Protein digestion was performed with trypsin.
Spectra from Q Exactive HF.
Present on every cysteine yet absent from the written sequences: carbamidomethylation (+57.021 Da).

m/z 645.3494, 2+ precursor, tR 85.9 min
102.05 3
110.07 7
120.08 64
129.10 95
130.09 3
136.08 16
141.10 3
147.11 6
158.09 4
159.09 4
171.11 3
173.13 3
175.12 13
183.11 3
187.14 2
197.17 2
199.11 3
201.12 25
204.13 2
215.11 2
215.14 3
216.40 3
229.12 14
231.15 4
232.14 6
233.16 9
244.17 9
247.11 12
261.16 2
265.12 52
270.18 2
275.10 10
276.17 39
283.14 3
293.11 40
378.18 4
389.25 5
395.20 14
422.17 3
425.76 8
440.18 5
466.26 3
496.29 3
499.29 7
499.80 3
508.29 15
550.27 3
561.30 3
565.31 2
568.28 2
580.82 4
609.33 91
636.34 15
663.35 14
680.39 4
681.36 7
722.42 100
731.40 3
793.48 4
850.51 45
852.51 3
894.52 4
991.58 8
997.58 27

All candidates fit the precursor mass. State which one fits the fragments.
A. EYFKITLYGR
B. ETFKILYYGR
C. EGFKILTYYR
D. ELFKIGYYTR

Candidate A. Per candidate, the matched b and y ions number 15 for A, 4 for B, 2 for C and 3 for D.

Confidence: 0.99
Assignments:
ion	m/z
y1	175.12
y2	232.14
y3	395.20
y4	508.29
y5	609.33
y6	722.42
y7	850.51
y7^2	425.76
y8	997.58
y8^2	499.29
y9^2	580.82
b2	293.11
b3	440.18
b4	568.28
b5	681.36
y1-NH3	158.09
y2-NH3	215.11
y3-NH3	378.18
b2-H2O	275.10
b3-H2O	422.17
b4-H2O	550.27
b5-H2O	663.35
a1	102.05
a2	265.12
precursor-H2O^2	636.34
internal-IT-CO	187.14
internal-IT	215.14
internal-FK	276.17
internal-FKI	389.25
imm. F	120.08
imm. Y	136.08